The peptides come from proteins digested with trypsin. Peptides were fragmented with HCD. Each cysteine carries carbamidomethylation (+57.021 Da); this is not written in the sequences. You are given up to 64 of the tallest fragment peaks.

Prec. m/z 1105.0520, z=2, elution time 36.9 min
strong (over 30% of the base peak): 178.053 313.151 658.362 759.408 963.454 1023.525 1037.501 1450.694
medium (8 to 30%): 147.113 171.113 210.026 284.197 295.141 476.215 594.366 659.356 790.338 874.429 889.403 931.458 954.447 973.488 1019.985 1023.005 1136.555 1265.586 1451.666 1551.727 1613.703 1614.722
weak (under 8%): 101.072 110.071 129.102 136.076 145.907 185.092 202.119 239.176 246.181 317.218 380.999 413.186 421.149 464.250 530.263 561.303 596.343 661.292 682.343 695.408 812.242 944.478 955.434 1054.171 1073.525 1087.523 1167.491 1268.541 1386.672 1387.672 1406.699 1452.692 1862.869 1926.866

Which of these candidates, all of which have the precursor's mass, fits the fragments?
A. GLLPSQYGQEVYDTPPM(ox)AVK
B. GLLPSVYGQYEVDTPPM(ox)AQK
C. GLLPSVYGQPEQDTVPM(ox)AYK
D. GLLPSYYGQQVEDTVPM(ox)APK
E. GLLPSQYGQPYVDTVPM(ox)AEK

Result: A, GLLPSQYGQEVYDTPPM(ox)AVK. Matched b and y ions: 20 for A, 5 for B, 5 for C, 10 for D and 11 for E.

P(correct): 0.99
Annotation:
101.072,Q immonium
129.102,y1-18
136.076,Y immonium
147.113,y1
171.113,b2
185.092,internal PS
246.181,y2
284.197,b3
295.141,internal PSQ-18
313.151,internal PSQ
317.218,y3
413.186,internal PPM(ox)A
464.250,y4
476.215,internal PSQY
561.303,y5
596.343,b6
658.362,y6
661.292,internal PSQYGQ
695.408,y7-64
759.408,b7
874.429,y8
931.458,y17-64^2
944.478,b9
954.447,y17-18^2
963.454,y17^2
1019.985,y18^2
1037.501,y9
1073.525,b10
1136.555,y10
1265.586,y11
1450.694,b13
1551.727,b14